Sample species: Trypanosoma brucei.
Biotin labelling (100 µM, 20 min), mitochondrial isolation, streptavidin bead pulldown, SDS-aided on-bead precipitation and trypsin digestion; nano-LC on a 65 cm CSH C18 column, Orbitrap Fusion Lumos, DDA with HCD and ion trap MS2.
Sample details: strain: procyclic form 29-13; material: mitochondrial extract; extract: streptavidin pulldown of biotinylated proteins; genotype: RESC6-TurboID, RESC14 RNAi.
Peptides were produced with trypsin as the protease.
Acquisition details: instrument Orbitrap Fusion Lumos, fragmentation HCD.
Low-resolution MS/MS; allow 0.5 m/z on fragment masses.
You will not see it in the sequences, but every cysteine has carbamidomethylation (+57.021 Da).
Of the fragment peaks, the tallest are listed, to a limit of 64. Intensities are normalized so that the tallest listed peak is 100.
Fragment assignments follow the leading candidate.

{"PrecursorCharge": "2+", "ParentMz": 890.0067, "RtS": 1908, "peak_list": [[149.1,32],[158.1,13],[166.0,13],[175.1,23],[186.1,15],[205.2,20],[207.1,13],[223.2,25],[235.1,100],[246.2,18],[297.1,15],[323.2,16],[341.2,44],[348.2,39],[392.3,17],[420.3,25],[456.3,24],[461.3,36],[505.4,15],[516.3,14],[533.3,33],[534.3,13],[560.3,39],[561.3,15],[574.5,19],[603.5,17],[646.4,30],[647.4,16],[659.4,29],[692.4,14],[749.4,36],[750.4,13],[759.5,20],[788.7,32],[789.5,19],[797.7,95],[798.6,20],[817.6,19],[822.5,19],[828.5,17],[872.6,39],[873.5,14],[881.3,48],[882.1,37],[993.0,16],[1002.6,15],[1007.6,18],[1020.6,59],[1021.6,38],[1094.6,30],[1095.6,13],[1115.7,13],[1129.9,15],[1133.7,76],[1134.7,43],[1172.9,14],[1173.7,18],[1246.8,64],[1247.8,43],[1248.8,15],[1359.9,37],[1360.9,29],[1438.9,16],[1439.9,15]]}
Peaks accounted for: 341.2 = y(3)+ | 456.3 = y(4)+ | 692.4 = y(6)+ | 749.4 = y(7)+ | 1020.6 = y(10)+ | 1133.7 = y(11)+ | 1246.8 = y(12)+ | 1359.9 = y(13)+ | 797.7 = y(15)++ | 186.1 = b(2)+ | 420.3 = b(4)+ | 533.3 = b(5)+ | 646.4 = b(6)+ | 759.5 = b(7)+ | 1438.9 = b(14)+ | 323.2 = y(3)-H2O+ | 1002.6 = y(10)-H2O+ | 1115.7 = y(11)-H2O+ | 516.3 = b(5)-NH3+ | 158.1 = a(2)+ | 392.3 = a(4)+ | 505.4 = a(5)+ | 788.7 = b(15)++ or y(15)-H2O++ | 881.3 = prec-H2O++ | 534.3 = b(5)+ iso1 | 647.4 = b(6)+ iso1 | 750.4 = y(7)+ iso1 | 1021.6 = y(10)+ iso1 | 1134.7 = y(11)+ iso1 | 1247.8 = y(12)+ iso1 | 1360.9 = y(13)+ iso1 | 1439.9 = b(14)+ iso1
Peptide: GKPHLIIGTIGHVDHGK, probability 99%
PTMs: none
Elemental formula: C80H131N25O21
Matched intensity: 56%
Bond coverage: 9 of 16
Protein: Elongation factor TU, putative (Tb10.389.0070, Q388R1)
Location: 21-37
Neutral mass: 1777.999 Da